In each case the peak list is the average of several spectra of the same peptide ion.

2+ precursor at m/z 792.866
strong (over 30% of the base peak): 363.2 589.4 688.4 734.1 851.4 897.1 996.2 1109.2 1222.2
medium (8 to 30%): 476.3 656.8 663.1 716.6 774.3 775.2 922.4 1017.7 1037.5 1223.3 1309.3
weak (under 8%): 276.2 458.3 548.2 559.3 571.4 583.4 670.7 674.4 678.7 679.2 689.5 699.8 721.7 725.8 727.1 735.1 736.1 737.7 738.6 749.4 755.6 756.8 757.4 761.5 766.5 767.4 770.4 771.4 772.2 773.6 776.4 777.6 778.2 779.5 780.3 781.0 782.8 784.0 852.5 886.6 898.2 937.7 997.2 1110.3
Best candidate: C[+39.9949]EFQDAYVLLSEK, probability 0.99
Stretches of unproven order: C1-E2, E12-K13
Peak assignments: y2 = 276.2, y3 = 363.2, y4-H2O = 458.3, y4 = 476.3, b4 = 548.2, y10(2+) = 583.4, y5 = 589.4, y11(2+) = 656.8, b5 = 663.1, y6 = 688.4, y6 13C = 689.5, b6 = 734.1, b6 13C = 735.1, y7 = 851.4, y7 13C = 852.5, b7 = 897.1, b7 13C = 898.2, y8 = 922.4, b8 = 996.2, b8 13C = 997.2, y9 = 1037.5, b9 = 1109.2, b9 13C = 1110.3, b10 = 1222.2, b10 13C = 1223.3, b11 = 1309.3

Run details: Taxonomy: Rattus norvegicus. The fragmentation method was CID. The fragment scans are low resolution (about ±0.5 m/z).